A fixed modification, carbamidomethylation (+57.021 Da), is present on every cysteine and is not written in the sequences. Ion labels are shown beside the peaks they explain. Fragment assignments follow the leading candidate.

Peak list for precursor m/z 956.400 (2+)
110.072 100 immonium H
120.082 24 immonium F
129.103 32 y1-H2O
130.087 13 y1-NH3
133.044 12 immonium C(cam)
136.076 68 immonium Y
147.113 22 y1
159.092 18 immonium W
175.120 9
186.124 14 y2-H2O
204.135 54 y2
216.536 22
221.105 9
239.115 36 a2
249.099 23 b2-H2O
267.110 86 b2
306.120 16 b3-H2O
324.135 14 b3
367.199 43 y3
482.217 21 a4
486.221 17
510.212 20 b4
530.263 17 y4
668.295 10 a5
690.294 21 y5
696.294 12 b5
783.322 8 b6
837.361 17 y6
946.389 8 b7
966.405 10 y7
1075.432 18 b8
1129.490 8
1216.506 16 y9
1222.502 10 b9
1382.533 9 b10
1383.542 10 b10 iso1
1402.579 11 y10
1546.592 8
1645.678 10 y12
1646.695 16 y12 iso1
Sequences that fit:
- HEGWWSYEFCYYGK	0.99
PTMs: only the fixed ones | Elemental formula: C92H110N20O24S | Calculated mass: 1910.7723 Da | Matched intensity: 92% | Neutral mass: 1910.785 Da

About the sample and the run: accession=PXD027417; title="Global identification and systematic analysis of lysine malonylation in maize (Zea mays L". Taxonomy: Zea mays. The sample: strain: Qingnong-11; material: young leaves; time: four-leaf stage; setting: greenhouse, 25 °C; extract: anti-malonyllysine antibody enrichment of tryptic peptides. Peptides were produced with trypsin as the protease. Spectra were recorded on Q Exactive Plus using HCD fragmentation.